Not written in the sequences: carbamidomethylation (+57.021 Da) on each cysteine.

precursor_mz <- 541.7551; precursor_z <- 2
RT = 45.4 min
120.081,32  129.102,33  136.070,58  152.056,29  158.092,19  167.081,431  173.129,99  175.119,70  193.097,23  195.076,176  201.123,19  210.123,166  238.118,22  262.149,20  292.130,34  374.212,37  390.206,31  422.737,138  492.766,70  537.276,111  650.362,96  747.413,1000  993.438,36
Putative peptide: AS[Phospho]PPLFQSR, probability 99%
Mods: phosphorylation on S2
Molecular formula: C45H72N13O16P
Monoisotopic mass: 1081.4958 Da
Precursor mass error: -0.1 ppm
Explained intensity: 60%
Bonds covered: 7 of 8
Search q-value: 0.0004
Protein match: Period circadian protein homolog 2 (PER2, O15055)
Protein positions: 976-984
Organism: Homo sapiens
Measured neutral mass: 1081.496 Da
Annotated peaks: y6 at 747.413; y7^2 at 422.737; y4 at 537.276; y5 at 650.362; y1 at 175.119; precursor-H3PO4^2 at 492.766; y6^2 at 374.212; imm F at 120.081; y3 at 390.206; b3-H3PO4 at 238.118; y2 at 262.149; y1-NH3 at 158.092

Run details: The sample was taken from Homo sapiens. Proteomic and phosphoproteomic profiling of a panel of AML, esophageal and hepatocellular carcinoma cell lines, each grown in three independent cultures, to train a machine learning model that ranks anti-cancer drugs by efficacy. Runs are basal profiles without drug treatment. Sample details: material: cancer cell line. Protein cleavage by trypsin. Measured on Q Exactive Plus.